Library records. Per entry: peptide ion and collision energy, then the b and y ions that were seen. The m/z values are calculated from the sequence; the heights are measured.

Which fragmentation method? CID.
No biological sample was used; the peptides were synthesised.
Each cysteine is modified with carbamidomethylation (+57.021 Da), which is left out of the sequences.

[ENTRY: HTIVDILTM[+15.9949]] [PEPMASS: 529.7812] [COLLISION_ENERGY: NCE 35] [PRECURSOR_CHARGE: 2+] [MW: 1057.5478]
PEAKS
166.053: 240 y1,
239.114: 10 b2,
267.101: 769 y2,
352.198: 10 b3,
380.185: 509 y3,
396.734: 20 b7(2+),
447.258: 110 b8(2+),
451.266: 80 b4,
493.269: 60 y4,
566.293: 90 b5,
608.296: 70 y5,
679.377: 579 b6,
707.364: 20 y6,
792.461: 999 b7,
893.509: 689 b8

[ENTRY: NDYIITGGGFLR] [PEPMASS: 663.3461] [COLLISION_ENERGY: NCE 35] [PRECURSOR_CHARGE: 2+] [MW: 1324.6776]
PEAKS
230.077: 40 b2,
288.203: 70 y2,
393.140: 519 b3,
410.737: 10 y8(2+),
435.271: 80 y3,
492.293: 110 y4,
506.225: 539 b4,
548.811: 60 y10(2+),
549.314: 250 y5,
606.336: 649 y6,
619.309: 400 b5,
707.383: 769 y7,
720.356: 290 b6,
777.378: 90 b7,
820.468: 999 y8,
834.399: 70 b8,
891.421: 60 b9,
933.552: 370 y9,
1038.489: 80 b10,
1096.615: 160 y10,
1151.573: 100 b11

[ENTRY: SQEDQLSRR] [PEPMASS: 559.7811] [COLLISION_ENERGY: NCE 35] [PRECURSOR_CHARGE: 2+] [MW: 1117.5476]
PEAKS
175.119: 140 y1,
216.098: 140 b2,
330.201: 999 y5(2+),
331.220: 280 y2,
345.140: 40 b3,
387.714: 400 y6(2+),
418.252: 50 y3,
452.236: 80 y7(2+),
460.167: 100 b4,
516.265: 60 y8(2+),
531.336: 40 y4,
588.226: 10 b5,
659.395: 160 y5,
701.310: 20 b6,
774.422: 20 y6,
903.464: 20 y7,
944.443: 200 b8

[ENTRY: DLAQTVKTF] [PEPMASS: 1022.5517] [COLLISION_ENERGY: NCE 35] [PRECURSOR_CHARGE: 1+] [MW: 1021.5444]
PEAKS
300.155: 10 b3,
395.229: 110 y3,
428.214: 30 b4,
494.297: 80 y4,
529.262: 120 b5,
595.345: 70 y5,
628.330: 240 b6,
723.404: 40 y6,
756.425: 40 b7,
794.441: 70 y7,
857.473: 999 b8,
907.525: 250 y8

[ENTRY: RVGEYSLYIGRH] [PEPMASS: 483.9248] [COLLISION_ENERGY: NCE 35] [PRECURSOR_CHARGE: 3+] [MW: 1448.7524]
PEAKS
156.077: 120 y1,
185.103: 20 y3(2+),
241.645: 190 y4(2+),
256.177: 10 b2,
312.178: 40 y2,
313.198: 10 b3,
323.177: 400 y5(2+),
346.672: 150 b6(2+),
369.199: 999 y3,
379.719: 90 y6(2+),
403.214: 130 b7(2+),
423.235: 60 y7(2+),
442.241: 110 b4,
504.767: 40 y8(2+),
541.287: 50 b9(2+),
569.288: 250 y9(2+),
569.798: 40 b10(2+),
597.799: 40 y10(2+),
605.304: 340 b5,
645.347: 789 y5,
647.849: 529 b11(2+),
692.336: 470 b6,
758.431: 60 y6,
805.420: 799 b7,
845.463: 20 y7,
968.484: 280 b8

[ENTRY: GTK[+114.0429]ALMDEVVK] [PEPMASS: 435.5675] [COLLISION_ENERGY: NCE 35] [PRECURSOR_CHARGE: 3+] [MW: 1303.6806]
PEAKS
147.113: 80 y1,
159.076: 30 b2,
201.111: 10 b3(2+),
236.629: 20 b4(2+),
246.181: 70 y2,
293.171: 539 b5(2+),
295.163: 110 y5(2+),
345.250: 190 y3,
358.692: 320 b6(2+),
360.683: 480 y6(2+),
401.214: 110 b3,
416.205: 290 b7(2+),
417.225: 430 y7(2+),
452.744: 40 y8(2+),
472.251: 230 b4,
474.292: 150 y4,
480.726: 50 b8(2+),
530.261: 170 b9(2+),
573.813: 260 y9(2+),
579.795: 190 b10(2+),
585.336: 430 b5,
589.319: 999 y5,
624.337: 50 y10(2+),
716.376: 70 b6,
720.360: 999 y6,
833.444: 40 y7,
1059.514: 10 b9

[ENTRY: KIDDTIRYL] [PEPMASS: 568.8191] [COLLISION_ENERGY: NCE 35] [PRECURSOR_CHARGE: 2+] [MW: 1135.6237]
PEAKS
242.186: 50 b2,
295.165: 50 y2,
357.213: 140 b3,
421.740: 230 b7(2+),
451.266: 110 y3,
472.240: 300 b4,
503.272: 120 b8(2+),
504.772: 10 y8(2+),
564.350: 50 y4,
665.398: 579 y5,
686.372: 30 b6,
780.425: 370 y6,
842.473: 50 b7,
895.452: 999 y7,
1008.536: 609 y8

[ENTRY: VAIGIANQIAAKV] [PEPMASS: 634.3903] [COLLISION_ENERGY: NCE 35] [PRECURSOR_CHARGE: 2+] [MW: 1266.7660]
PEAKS
246.181: 250 y2,
284.197: 40 b3,
317.218: 120 y3,
341.218: 120 b4,
388.255: 200 y4,
454.302: 170 b5,
501.340: 90 y5,
525.340: 100 b6,
549.338: 450 y11(2+),
575.851: 689 b12(2+),
584.856: 30 y12(2+),
743.441: 190 y7,
767.441: 80 b8,
814.478: 450 y8,
880.525: 270 b9,
927.562: 70 y9,
951.562: 270 b10,
984.584: 250 y10,
1022.599: 999 b11,
1097.668: 40 y11

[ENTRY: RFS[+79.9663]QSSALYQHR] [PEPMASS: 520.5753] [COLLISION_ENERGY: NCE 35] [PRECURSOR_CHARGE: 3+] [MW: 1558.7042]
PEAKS
175.119: 110 y1,
302.154: 230 y4(2+),
304.177: 180 b2,
312.178: 220 y2,
343.637: 20 b5(2+),
358.696: 290 y5(2+),
387.153: 20 b6(2+),
394.214: 130 y6(2+),
422.671: 60 b7(2+),
437.730: 110 y7(2+),
440.236: 509 y3,
471.175: 170 b3,
479.213: 30 b8(2+),
481.246: 50 y8(2+),
545.275: 50 y9(2+),
599.234: 50 b4,
603.300: 999 y4,
624.774: 10 b10(2+),
628.775: 50 y10(2+),
686.266: 50 b5,
693.304: 70 b11(2+),
702.309: 40 y11(2+),
716.384: 340 y5,
773.298: 30 b6,
787.421: 130 y6,
844.335: 190 b7,
874.453: 40 y7,
957.419: 140 b8,
1120.482: 10 b9,
1248.541: 10 b10

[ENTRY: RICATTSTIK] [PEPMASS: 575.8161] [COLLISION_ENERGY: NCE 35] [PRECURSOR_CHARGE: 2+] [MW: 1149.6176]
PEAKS
260.197: 110 y2,
270.192: 30 b2,
301.658: 20 b5(2+),
352.181: 30 b6(2+),
361.245: 40 y3,
395.697: 50 b7(2+),
430.223: 30 b3,
446.221: 10 b8(2+),
448.277: 80 y4,
497.766: 20 y9(2+),
501.260: 50 b4,
502.763: 20 b9(2+),
549.324: 80 y5,
602.308: 90 b5,
650.372: 20 y6,
703.356: 220 b6,
721.409: 50 y7,
790.388: 180 b7,
881.440: 40 y8,
891.435: 769 b8,
994.524: 70 y9,
1004.519: 999 b9

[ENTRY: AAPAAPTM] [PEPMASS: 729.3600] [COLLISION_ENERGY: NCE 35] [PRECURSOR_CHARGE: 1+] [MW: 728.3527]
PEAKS
240.134: 40 b3,
251.106: 30 y2,
311.171: 50 b4,
348.159: 350 y3,
382.208: 370 b5,
419.196: 50 y4,
479.261: 30 b6,
580.309: 100 b7,
587.286: 999 y6

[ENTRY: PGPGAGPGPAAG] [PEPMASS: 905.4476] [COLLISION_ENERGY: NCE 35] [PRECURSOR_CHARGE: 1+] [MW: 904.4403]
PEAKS
309.156: 30 b4,
315.166: 10 y4,
380.193: 40 b5,
437.214: 50 b6,
469.241: 460 y6,
526.262: 390 y7,
534.267: 30 b7,
591.289: 60 b8,
597.299: 50 y8,
654.321: 30 y9,
688.341: 20 b9,
751.373: 999 y10,
759.378: 170 b10,
808.395: 110 y11,
830.416: 430 b11

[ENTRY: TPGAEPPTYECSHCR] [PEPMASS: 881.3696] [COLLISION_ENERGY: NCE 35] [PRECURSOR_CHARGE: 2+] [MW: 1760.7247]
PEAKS
327.166: 20 b4,
335.150: 20 y2,
456.209: 160 b5,
472.209: 10 y3,
553.262: 10 b6,
559.241: 20 y4,
605.242: 40 y9(2+),
653.769: 999 y10(2+),
714.298: 10 b13(2+),
718.290: 30 y11(2+),
719.271: 70 y5,
751.362: 10 b8,
753.809: 40 y12(2+),
782.319: 310 y13(2+),
830.846: 80 y14(2+),
848.314: 60 y6,
914.425: 20 b9,
1011.377: 30 y7,
1043.468: 10 b10,
1112.425: 20 y8,
1209.478: 70 y9,
1290.531: 20 b12,
1306.530: 799 y10,
1435.573: 40 y11,
1563.631: 10 y13

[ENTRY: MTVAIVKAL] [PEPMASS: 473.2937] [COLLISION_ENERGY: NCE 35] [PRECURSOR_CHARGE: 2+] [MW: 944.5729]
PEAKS
203.139: 270 y2,
215.655: 30 y4(2+),
233.095: 450 b2,
272.197: 50 y5(2+),
307.715: 10 y6(2+),
331.234: 370 y3,
332.164: 220 b3,
357.250: 170 y7(2+),
372.228: 40 b7(2+),
403.201: 400 b4,
407.746: 350 b8(2+),
430.302: 789 y4,
516.285: 350 b5,
543.386: 659 y5,
614.424: 929 y6,
615.353: 719 b6,
713.492: 999 y7,
743.448: 340 b7,
814.540: 589 y8